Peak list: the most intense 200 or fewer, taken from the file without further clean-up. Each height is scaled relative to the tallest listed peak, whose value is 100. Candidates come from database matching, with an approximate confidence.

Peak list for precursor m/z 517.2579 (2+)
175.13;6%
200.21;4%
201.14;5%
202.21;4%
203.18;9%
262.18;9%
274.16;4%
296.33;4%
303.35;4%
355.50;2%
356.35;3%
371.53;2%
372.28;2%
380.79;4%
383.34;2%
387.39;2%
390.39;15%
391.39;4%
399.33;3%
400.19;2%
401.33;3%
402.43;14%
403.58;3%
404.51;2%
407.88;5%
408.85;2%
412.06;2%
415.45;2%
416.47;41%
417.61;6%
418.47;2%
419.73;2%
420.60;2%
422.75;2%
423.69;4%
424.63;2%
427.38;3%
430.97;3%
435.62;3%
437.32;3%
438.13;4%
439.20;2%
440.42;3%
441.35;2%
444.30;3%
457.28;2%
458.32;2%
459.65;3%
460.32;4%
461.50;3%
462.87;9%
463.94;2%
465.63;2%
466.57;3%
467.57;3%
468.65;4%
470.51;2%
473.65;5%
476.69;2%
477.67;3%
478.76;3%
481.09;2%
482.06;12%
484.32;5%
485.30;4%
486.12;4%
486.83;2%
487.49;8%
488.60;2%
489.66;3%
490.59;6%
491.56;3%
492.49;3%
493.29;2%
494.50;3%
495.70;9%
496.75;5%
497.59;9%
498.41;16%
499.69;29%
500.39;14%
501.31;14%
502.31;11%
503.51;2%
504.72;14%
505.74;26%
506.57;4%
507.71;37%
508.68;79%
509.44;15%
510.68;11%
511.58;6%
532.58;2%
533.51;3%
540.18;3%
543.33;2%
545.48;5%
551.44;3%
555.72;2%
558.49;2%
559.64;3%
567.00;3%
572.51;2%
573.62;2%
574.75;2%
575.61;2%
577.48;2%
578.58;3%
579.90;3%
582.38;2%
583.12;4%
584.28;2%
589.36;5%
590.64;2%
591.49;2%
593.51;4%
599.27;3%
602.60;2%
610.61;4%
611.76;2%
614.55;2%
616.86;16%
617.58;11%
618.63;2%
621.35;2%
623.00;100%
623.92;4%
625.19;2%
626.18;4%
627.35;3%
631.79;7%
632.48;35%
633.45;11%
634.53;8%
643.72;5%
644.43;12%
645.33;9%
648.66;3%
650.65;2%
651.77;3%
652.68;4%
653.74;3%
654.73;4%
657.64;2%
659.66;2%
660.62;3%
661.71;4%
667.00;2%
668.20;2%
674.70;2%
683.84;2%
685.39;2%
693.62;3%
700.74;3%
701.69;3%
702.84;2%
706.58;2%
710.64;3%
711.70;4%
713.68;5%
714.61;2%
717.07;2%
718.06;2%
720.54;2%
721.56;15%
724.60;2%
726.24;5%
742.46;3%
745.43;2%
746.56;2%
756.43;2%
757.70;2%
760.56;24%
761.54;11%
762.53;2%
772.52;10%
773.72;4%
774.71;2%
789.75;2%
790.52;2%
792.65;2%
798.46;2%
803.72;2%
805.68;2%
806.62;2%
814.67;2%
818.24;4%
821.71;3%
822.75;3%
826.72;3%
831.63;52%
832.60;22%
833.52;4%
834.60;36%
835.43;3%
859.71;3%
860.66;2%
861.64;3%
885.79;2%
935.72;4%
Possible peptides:
  AMAQLEQSR: firm, 99%
Chemical formula: C41H72N14O15S
Calculated monoisotopic mass: 1032.5022 Da
Precursor error: -0.9 ppm
Share of listed intensity explained: 31%
Bonds covered: 6 of 8
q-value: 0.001
Protein match: DUF3598 domain-containing protein (SELMODRAFT_410951, D8RHI8)
Protein positions: 200-208
Precursor neutral mass: 1032.501 Da
Order taken from the database: L5-E6, S8-R9
Assigned peaks: y2 at 262.18, y3 at 390.39, y5 at 632.48, y6 at 760.56, y7 at 831.63, y7 2+ at 416.47, y8 2+ at 482.06, b2 at 203.18, b4 at 402.43, b6 at 644.43, b7 at 772.52, b5-NH3 at 498.41, parent-H2O 2+ at 508.68, y3 isotope at 391.39, b4 isotope at 403.58, y5 isotope at 633.45, y6 isotope at 761.54, b7 isotope at 773.72, y7 isotope at 832.60

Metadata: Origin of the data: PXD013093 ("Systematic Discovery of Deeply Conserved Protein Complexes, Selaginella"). The sample originates from Selaginella moellendorffii. Recorded for this sample: run type: fraction series; material: green tissue; extract: native protein extract, size exclusion chromatography; fraction: SEC fraction 20. The digestion used trypsin. The instrument was Orbitrap Fusion Lumos. Fragments were measured at unit resolution, so match them within 0.5 m/z.